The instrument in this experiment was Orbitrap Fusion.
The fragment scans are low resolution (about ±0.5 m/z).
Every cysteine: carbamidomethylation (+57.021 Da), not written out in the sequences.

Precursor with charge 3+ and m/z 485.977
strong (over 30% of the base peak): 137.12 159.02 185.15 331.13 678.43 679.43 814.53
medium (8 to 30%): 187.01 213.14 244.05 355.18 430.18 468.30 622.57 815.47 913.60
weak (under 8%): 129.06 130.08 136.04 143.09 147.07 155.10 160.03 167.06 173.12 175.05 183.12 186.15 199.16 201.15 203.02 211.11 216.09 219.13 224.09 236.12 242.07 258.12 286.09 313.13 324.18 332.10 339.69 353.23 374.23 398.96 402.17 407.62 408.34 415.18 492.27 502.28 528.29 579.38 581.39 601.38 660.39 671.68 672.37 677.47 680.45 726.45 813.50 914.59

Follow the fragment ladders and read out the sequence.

At charge 3+, a precursor m/z of 485.977 gives a neutral mass of 1454.909 Da.

y fragments, read from the C-terminus, starting with one water and one proton (19.018):
y? 185.15: +166.13 = an unresolved gap
y? 242.07: +56.92 = G
y? 355.18: +113.11 = L/I
y? 468.30: +113.12 = L/I
y? 581.39: +113.09 = L/I
y? 678.43: +97.04 = P
y? 814.53: +136.10 = an unresolved gap
y? 913.60: +99.07 = V
Between the last y ion and the whole peptide (MH+): 542.32 = an unresolved gap

These steps get as far as [gap 542.32]V[gap 136.10]PLLLG[gap 166.13], leaving the gaps open. L stands for leucine or isoleucine, which have the same mass.

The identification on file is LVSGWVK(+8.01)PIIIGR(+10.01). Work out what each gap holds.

- LVSGW: calculated 542.285, observed 542.32
- K(+8.01): calculated 136.109, observed 136.10
- R(+10.01): calculated 166.109, observed 166.13
Whole peptide: calculated 1454.909 Da, measured 1454.909.

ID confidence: 0.99
Matched peaks: Imm-W = 159.02; y1-H2O = 167.06; y1 = 185.15; b2 = 213.14; y2-H2O = 224.09; y2 = 242.07; y6^2 = 339.69; y3 = 355.18; y4 = 468.30; y5 = 581.39; y11^2 = 622.57; y6 = 678.43; y6 M+1 = 679.43; y7 = 814.53; y7 M+1 = 815.47; y8 = 913.60; y8 M+1 = 914.59